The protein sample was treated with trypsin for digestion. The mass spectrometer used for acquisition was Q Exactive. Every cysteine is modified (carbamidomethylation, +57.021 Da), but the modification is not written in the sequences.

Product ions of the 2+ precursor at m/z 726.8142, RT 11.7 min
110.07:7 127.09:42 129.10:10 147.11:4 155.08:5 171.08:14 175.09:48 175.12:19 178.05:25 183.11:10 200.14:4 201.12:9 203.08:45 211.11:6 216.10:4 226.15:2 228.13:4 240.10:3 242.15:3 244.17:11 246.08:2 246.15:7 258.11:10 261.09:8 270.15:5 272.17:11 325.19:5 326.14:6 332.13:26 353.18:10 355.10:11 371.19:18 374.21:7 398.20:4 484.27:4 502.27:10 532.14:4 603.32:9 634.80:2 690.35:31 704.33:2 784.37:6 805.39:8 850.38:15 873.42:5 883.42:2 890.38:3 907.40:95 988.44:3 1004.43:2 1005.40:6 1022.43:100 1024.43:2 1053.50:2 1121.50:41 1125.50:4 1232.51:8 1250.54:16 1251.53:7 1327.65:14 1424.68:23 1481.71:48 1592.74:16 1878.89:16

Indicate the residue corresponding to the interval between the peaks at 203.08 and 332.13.
Difference 129.05, in line with glutamate (E) (residue mass 129.04).

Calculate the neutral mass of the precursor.
The value is 1451.614 Da, the product of (m/z − 1.00728) and 2.

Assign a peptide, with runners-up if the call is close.
#1 AMEVDGCSTQQAR, probability 99%

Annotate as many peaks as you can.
{"y9": 1022.43, "y8": 907.40, "a2": 175.09, "b2": 203.08, "y10": 1121.50, "y6": 690.35, "b3": 332.13, "y1": 175.12, "y11": 1250.54, "y7": 850.38, "y4": 502.27, "y5": 603.32, "int(ME)": 261.09, "y11-H2O": 1232.51, "y2": 246.15, "y3": 374.21, "y9-NH3": 1005.40, "y8-NH3": 890.38, "y9-H2O": 1004.43}

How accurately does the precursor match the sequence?
The error is +0.4 ppm, given a calculated m/z of 726.8139.

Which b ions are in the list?
b2 and b3.

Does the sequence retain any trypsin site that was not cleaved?
No, none.